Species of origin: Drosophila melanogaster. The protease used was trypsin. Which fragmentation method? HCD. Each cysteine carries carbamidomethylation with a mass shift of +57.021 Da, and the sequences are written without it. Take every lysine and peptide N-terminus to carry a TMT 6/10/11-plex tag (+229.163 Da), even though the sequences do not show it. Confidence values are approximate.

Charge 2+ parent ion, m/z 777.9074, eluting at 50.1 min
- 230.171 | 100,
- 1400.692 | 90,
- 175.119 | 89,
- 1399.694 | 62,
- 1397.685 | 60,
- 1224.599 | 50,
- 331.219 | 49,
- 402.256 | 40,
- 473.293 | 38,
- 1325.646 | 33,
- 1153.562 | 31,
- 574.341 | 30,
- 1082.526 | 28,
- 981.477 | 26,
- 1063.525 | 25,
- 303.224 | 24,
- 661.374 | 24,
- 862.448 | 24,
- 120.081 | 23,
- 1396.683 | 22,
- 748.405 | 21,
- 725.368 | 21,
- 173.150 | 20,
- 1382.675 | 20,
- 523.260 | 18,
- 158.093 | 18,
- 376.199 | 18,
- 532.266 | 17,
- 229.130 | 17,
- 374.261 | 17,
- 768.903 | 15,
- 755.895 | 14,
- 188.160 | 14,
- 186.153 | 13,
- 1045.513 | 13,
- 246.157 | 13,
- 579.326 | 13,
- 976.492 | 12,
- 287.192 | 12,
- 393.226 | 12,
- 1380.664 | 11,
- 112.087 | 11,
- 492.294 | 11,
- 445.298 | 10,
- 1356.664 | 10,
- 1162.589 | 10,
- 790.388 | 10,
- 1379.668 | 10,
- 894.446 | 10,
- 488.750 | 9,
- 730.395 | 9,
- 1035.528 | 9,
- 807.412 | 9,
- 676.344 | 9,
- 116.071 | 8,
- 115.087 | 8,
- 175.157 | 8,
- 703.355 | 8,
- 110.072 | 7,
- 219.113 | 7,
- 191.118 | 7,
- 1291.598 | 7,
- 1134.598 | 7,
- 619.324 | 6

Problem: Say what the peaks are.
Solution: 175.12 y1 | 246.16 y2 | 393.23 y3 | 492.29 y4 | 579.33 y5 | 807.41 y7 | 894.45 y8 | 981.48 y9 | 1082.53 y10 | 1153.56 y11 | 1224.60 y12 | 331.22 b1 | 402.26 b2 | 473.29 b3 | 574.34 b4 | 661.37 b5 | 748.41 b6 | 862.45 b7 | 976.49 b8 | 1063.53 b9 | 1162.59 b10 | 158.09 y1-NH3 | 229.13 y2-NH3 | 376.20 y3-NH3 | 676.34 y6-NH3 | 790.39 y7-NH3 | 730.40 b6-H2O | 1045.51 b9-H2O | 303.22 a1 | 374.26 a2 | 445.30 a3 | 1035.53 a9 | 1134.60 a10 | 768.90 parent-H2O²⁺ | 191.12 FA-CO internal | 219.11 FA internal | 112.09 R-NH3 immonium | 120.08 F immonium | 230.17 tag ion

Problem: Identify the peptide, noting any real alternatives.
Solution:
#1 TAATSSNNSVFAR, confident

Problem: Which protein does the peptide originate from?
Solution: LD36945p (Dmel\CG16812, Q9VK18), residues 192 to 204.

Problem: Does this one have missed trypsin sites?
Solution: Missed sites: 0.

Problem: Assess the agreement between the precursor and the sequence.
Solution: With a calculated m/z of 777.9073, the error comes to +0.1 ppm.

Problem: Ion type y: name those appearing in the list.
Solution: y1, y2, y3, y4, y5, y7, y8, y9, y10, y11 and y12.